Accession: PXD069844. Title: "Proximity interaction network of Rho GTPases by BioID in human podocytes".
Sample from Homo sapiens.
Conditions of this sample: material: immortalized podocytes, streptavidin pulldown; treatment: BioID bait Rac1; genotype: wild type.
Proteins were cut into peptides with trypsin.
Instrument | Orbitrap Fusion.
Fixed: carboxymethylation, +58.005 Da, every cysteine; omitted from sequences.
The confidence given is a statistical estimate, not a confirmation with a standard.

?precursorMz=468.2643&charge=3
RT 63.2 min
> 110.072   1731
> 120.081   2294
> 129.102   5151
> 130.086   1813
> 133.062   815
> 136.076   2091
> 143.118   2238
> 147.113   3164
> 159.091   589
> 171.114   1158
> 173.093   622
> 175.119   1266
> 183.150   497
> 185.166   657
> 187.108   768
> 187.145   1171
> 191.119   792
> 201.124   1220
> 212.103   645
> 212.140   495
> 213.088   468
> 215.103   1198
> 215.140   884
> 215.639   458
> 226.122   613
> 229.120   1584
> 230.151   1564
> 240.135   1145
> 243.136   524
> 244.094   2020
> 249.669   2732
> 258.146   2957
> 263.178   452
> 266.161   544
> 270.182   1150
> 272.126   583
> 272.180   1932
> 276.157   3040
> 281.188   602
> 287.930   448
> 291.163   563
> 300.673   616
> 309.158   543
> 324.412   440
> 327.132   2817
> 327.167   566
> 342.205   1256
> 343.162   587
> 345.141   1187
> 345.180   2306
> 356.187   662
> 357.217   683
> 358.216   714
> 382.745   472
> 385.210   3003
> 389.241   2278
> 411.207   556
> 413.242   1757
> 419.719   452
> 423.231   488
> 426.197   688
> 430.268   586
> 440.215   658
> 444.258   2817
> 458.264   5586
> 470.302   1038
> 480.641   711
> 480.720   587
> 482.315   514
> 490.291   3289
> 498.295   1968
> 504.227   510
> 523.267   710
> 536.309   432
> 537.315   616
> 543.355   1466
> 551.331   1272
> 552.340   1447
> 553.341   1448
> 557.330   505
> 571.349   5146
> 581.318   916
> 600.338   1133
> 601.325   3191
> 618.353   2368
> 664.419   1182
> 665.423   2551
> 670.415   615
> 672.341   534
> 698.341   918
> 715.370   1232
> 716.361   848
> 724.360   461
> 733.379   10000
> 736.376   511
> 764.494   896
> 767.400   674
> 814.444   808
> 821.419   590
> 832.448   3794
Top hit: TKDLIVDQTIEK, tentative; else TKDLLVDQTIEK, tentative
The sequence fits with Ile and with Leu.
What each peak is (first sequence): y1-H2O 129.102, y1-NH3 130.086, y1 147.113, b3++ 173.093, int VD-CO 187.108, int TI-CO 187.145, int DL-CO 201.124, b2-H2O 212.140, int VD 215.103, int TI 215.140, int DL 229.120, b2 230.151, int IE 243.136, int DQ 244.094, y2-H2O 258.146, y2 276.157, y5-H2O++ 300.673, int DQT-H2O 327.132, b3-H2O 327.167, int DLI 342.205, int VDQ 343.162, int DQT 345.141, b3 345.180, int KDL 357.217, y3 389.241, a4 430.268, b4 458.264, int KDLI 470.302, y4 490.291, a5 543.355, b5-H2O 553.341, b5 571.349, y5-H2O 600.338, y5-NH3 601.325, y5 618.353, b6 670.415, y6-H2O 715.370, y6-NH3 716.361, y6 733.379, y7-H2O 814.444, y7 832.448